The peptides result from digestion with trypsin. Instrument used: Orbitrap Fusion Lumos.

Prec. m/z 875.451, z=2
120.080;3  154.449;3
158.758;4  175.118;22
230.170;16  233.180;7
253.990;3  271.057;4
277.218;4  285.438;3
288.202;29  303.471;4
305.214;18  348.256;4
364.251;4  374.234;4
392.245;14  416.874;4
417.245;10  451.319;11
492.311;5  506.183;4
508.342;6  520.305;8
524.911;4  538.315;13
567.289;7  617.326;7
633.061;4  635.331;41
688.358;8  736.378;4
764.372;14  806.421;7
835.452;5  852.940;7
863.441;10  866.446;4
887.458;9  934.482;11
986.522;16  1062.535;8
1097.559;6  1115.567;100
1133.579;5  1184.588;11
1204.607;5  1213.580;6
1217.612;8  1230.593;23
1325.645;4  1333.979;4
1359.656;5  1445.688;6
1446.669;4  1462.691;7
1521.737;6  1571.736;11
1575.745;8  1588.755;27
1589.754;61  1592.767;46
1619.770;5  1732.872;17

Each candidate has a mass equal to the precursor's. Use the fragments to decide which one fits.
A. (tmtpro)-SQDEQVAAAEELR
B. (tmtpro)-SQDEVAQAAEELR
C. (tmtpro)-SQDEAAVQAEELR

Answer: B, (tmtpro)-SQDEVAQAAEELR.

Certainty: 0.99
Assignments: 175.118 = y1 +R; 288.202 = y2 +L; 417.245 = y3 +E; 617.326 = y5 +AE; 688.358 = y6 +A; 887.458 = y8 +AQ; 986.522 = y9 +V; 1115.567 = y10 +E; 1230.593 = y11 +D; 392.245 = b1 +(tmtpro)-S; 520.305 = b2 +Q; 635.331 = b3 +D; 764.372 = b4 +E; 863.441 = b5 +V; 934.482 = b6 +A; 1062.535 = b7 +Q; 1133.579 = b8 +A; 1204.607 = b9 +A; 1462.691 = b11 +EE; 1097.559 = y10-H2O; 364.251 = a1; 492.311 = a2; 736.378 = a4; 835.452 = a5; 866.446 = prec-H2O^2; 305.214 = whole tag